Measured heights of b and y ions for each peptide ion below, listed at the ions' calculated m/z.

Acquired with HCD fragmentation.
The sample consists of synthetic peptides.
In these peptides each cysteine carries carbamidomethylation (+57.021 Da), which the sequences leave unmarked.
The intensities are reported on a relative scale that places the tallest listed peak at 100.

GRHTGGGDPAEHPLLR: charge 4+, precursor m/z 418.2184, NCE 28
175.119|6.7 "y(1)"
176.098|4.5 "b(3)(2+)"
214.130|6.5 "b(2)"
226.622|6.9 "b(4)(2+)"
249.674|24.4 "y(4)(2+)"
255.133|5.1 "b(5)(2+)"
279.132|1.1 "b(9)(3+)"
283.643|5.0 "b(6)(2+)"
288.203|5.6 "y(2)"
311.515|8.7 "y(8)(3+)"
312.154|6.0 "b(7)(2+)"
318.203|14.4 "y(5)(2+)"
351.189|22.7 "b(3)"
369.668|76.3 "b(8)(2+)"
382.724|3.2 "y(6)(2+)"
391.511|10.9 "b(12)(3+)"
401.287|9.3 "y(3)"
440.562|2.6 "y(13)(3+)"
452.236|3.5 "b(4)"
453.712|21.2 "b(10)(2+)"
461.557|1.2 "b(14)(3+)"
466.769|84.0 "y(8)(2+)"
486.248|1.9 "y(14)(3+)"
498.340|100.0 "y(4)"
499.252|1.3 "b(15)(3+)"
518.234|22.1 "b(11)(2+)"
524.283|3.2 "y(9)(2+)"
552.793|6.1 "y(10)(2+)"
581.304|11.1 "y(11)(2+)"
586.763|3.2 "b(12)(2+)"
609.815|13.5 "y(12)(2+)"
623.301|3.2 "b(7)"
635.399|14.5 "y(5)"
660.339|1.6 "y(13)(2+)"
738.328|20.0 "b(8)"
764.441|7.6 "y(6)"
835.478|5.1 "y(7)"
906.418|3.6 "b(10)"
932.531|3.6 "y(8)"
1035.460|4.4 "b(11)"

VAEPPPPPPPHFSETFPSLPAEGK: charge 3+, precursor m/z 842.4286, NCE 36
147.113|4.7 "y(1)"
171.113|23.8 "b(2)"
204.134|19.7 "y(2)"
300.155|4.2 "b(3)"
333.177|15.7 "y(3)"
397.208|2.9 "b(4)"
399.721|8.4 "y(8)(2+)"
404.214|7.2 "y(4)"
473.256|1.0 "y(9)(2+)"
501.267|100.0 "y(5)"
614.351|9.3 "y(6)"
701.383|7.1 "y(7)"
773.880|3.2 "y(14)(2+)"
798.436|45.4 "y(8)"
822.407|3.1 "y(15)(2+)"
870.933|14.3 "y(16)(2+)"
919.460|17.6 "y(17)(2+)"
945.504|7.4 "y(9)"
967.986|15.8 "y(18)(2+)"
1016.512|3.7 "y(19)(2+)"
1046.552|5.5 "y(10)"
1175.594|1.1 "y(11)"
1262.626|5.5 "y(12)"
1409.695|2.5 "y(13)"
1643.806|3.3 "y(15)"
1740.859|2.3 "y(16)"
1837.912|1.0 "y(17)"

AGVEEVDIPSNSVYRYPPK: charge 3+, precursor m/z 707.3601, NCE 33
129.066|5.1 "b(2)"
147.113|7.4 "y(1)"
171.113|1.4 "y(3)(2+)"
228.134|19.8 "b(3)"
244.166|9.2 "y(2)"
341.218|28.7 "y(3)"
357.177|8.9 "b(4)"
412.227|1.8 "y(6)(2+)"
486.219|6.3 "b(5)"
504.282|5.2 "y(4)"
505.277|1.5 "y(8)(2+)"
562.298|2.4 "y(9)(2+)"
585.288|3.3 "b(6)"
605.814|5.9 "y(10)(2+)"
654.341|100.0 "y(11)(2+)"
660.383|5.3 "y(5)"
710.883|23.3 "y(12)(2+)"
768.396|16.5 "y(13)(2+)"
817.930|13.0 "y(14)(2+)"
823.446|12.9 "y(6)"
882.452|11.4 "y(15)(2+)"
922.515|6.9 "y(7)"
938.957|1.8 "b(17)(2+)"
946.973|9.3 "y(16)(2+)"
1009.547|7.5 "y(8)"
1123.589|5.1 "y(9)"
1210.621|11.0 "y(10)"
1307.674|57.4 "y(11)"
1535.785|3.0 "y(13)"

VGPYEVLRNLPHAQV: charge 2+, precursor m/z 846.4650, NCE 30
246.145|9.3 "y(2)"
254.150|5.5 "b(3)"
317.182|6.8 "y(3)"
417.213|1.7 "b(4)"
454.241|17.6 "y(4)"
514.780|6.8 "b(9)(2+)"
546.256|7.2 "b(5)"
551.294|84.3 "y(5)"
571.322|13.8 "b(10)(2+)"
619.848|12.0 "b(11)(2+)"
645.324|4.6 "b(6)"
664.378|4.5 "y(6)"
688.378|91.1 "b(12)(2+)"
723.896|66.3 "b(13)(2+)"
758.408|3.9 "b(7)"
768.420|40.5 "y(13)(2+)"
778.421|3.0 "y(7)"
787.926|73.9 "b(14)(2+)"
796.931|50.9 "y(14)(2+)"
914.509|9.0 "b(8)"
934.522|14.3 "y(8)"
1028.552|14.2 "b(9)"
1047.606|16.4 "y(9)"
1141.636|100.0 "b(10)"
1146.674|12.2 "y(10)"
1238.689|6.0 "b(11)"
1275.717|9.5 "y(11)"
1375.748|17.2 "b(12)"
1438.780|3.5 "y(12)"
1446.785|8.4 "b(13)"

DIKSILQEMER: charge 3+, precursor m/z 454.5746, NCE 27
175.119|16.7 "y(1)"
218.105|3.3 "y(3)(2+)"
229.118|8.3 "b(2)"
304.162|16.0 "y(2)"
335.710|3.2 "b(6)(2+)"
346.655|3.5 "y(5)(2+)"
357.213|5.7 "b(3)"
399.740|2.1 "b(7)(2+)"
403.197|1.9 "y(6)(2+)"
435.202|46.3 "y(3)"
444.245|10.2 "b(4)"
557.329|57.6 "b(5)"
564.245|100.0 "y(4)"
567.303|34.9 "y(9)(2+)"
670.413|25.3 "b(6)"
692.303|59.6 "y(5)"
798.472|2.8 "b(7)"
805.387|4.4 "y(6)"
918.471|0.6 "y(7)"
927.515|1.0 "b(8)"
1005.503|4.9 "y(8)"

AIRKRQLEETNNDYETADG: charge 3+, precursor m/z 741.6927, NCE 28
185.128|0.4 "b(2)"
191.066|18.1 "y(2)"
262.103|5.0 "y(3)"
341.230|0.7 "b(3)"
363.151|4.9 "y(4)"
492.194|0.9 "y(5)"
498.309|1.8 "b(8)(2+)"
562.830|3.0 "b(9)(2+)"
670.376|8.2 "b(11)(2+)"
727.397|8.5 "b(12)(2+)"
784.911|100.0 "b(13)(2+)"
866.442|37.2 "b(14)(2+)"
930.964|65.2 "b(15)(2+)"
981.487|14.9 "b(16)(2+)"
1017.006|14.1 "b(17)(2+)"

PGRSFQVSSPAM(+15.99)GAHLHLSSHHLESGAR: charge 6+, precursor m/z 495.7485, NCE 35
155.081|21.2 "b(2)"
175.119|31.4 "y(1)"
303.178|4.7 "y(3)"
337.174|26.2 "b(6)(2+)"
385.201|36.9 "y(7)(2+)"
386.709|9.9 "b(7)(2+)"
390.210|27.5 "y(4)"
430.225|16.9 "b(8)(2+)"
444.225|9.2 "y(12)(3+)"
453.731|14.7 "y(8)(2+)"
473.741|20.7 "b(9)(2+)"
497.247|10.4 "y(9)(2+)"
519.252|38.7 "y(5)"
527.606|11.2 "y(14)(3+)"
540.763|17.5 "y(10)(2+)"
545.283|12.5 "b(5)"
551.285|4.7 "y(15)(3+)"
557.786|4.1 "b(11)(2+)"
570.292|26.8 "y(16)(3+)"
597.305|28.3 "y(11)(2+)"
619.304|21.0 "y(17)(3+)"
632.336|47.6 "y(6)"
642.983|6.3 "y(18)(3+)"
659.814|100.0 "b(13)(2+)"
665.834|17.9 "y(12)(2+)"
673.342|25.1 "b(6)"
722.376|13.4 "y(13)(2+)"
769.395|23.2 "y(7)"
772.410|11.4 "b(7)"
859.442|6.3 "b(8)"

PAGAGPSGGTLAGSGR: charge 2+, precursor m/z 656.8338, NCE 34
169.097|36.9 "b(2)"
175.119|8.7 "y(1)"
226.119|75.6 "b(3)"
232.140|5.6 "y(2)"
297.156|48.1 "b(4)"
319.172|3.5 "y(3)"
354.177|23.4 "b(5)"
376.194|19.8 "y(4)"
447.231|22.1 "y(5)"
451.230|2.3 "b(6)"
480.249|35.6 "y(11)(2+)"
508.760|25.0 "y(12)(2+)"
538.262|3.8 "b(7)"
544.278|10.1 "y(13)(2+)"
560.315|11.7 "y(6)"
572.789|10.7 "y(14)(2+)"
608.307|8.7 "y(15)(2+)"
661.363|10.9 "y(7)"
718.384|21.4 "y(8)"
775.406|37.3 "y(9)"
862.438|28.0 "y(10)"
959.490|98.1 "y(11)"
1016.512|100.0 "y(12)"
1087.549|22.3 "y(13)"
1144.571|46.0 "y(14)"
1215.608|20.0 "y(15)"

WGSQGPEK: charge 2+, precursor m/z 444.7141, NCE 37
147.113|50.4 "y(1)"
244.108|10.9 "b(2)"
276.155|12.1 "y(2)"
331.140|12.3 "b(3)"
373.208|73.6 "y(3)"
430.230|100.0 "y(4)"
558.288|10.7 "y(5)"
645.320|29.7 "y(6)"
702.342|89.1 "y(7)"

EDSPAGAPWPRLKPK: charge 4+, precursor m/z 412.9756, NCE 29
147.113|13.0 "y(1)"
244.166|24.5 "y(2)"
245.077|2.8 "b(2)"
332.109|4.2 "b(3)"
341.215|25.4 "y(8)(3+)"
369.753|10.4 "y(6)(2+)"
429.162|5.6 "b(4)"
439.931|4.3 "y(12)(3+)"
462.793|12.1 "y(7)(2+)"
469.246|2.3 "b(13)(3+)"
511.319|100.0 "y(8)(2+)"
546.837|6.8 "y(9)(2+)"
557.220|16.1 "b(6)"
575.348|31.0 "y(10)(2+)"
610.867|4.3 "y(11)(2+)"
639.317|4.5 "b(12)(2+)"
738.498|28.8 "y(6)"
924.578|3.4 "y(7)"
1021.631|2.6 "y(8)"

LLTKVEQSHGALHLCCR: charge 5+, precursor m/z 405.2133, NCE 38
175.119|70.9 "y(1)"
227.175|4.6 "b(2)"
335.150|22.8 "y(2)"
373.165|33.3 "y(5)(2+)"
375.180|8.1 "y(9)(3+)"
429.707|6.1 "y(6)(2+)"
472.265|5.8 "b(13)(3+)"
493.737|16.6 "y(8)(2+)"
495.180|82.7 "y(3)"
562.266|35.7 "y(9)(2+)"
605.782|13.4 "y(10)(2+)"
608.264|100.0 "y(4)"
734.333|6.5 "y(12)(2+)"
745.323|57.8 "y(5)"
858.407|26.7 "y(6)"
929.444|15.2 "y(7)"
986.466|49.7 "y(8)"
1123.525|6.6 "y(9)"
1210.557|7.5 "y(10)"

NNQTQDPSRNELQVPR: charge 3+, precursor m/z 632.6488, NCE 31
175.119|3.5 "y(1)"
229.093|11.1 "b(2)"
272.172|4.1 "y(2)"
357.152|6.8 "b(3)"
371.240|2.7 "y(3)"
458.199|2.7 "b(4)"
499.299|7.6 "y(4)"
549.804|2.6 "y(9)(2+)"
598.331|100.0 "y(10)(2+)"
612.383|3.5 "y(5)"
655.844|19.8 "y(11)(2+)"
719.873|31.3 "y(12)(2+)"
770.397|61.6 "y(13)(2+)"
834.427|31.9 "y(14)(2+)"
891.448|4.0 "y(15)(2+)"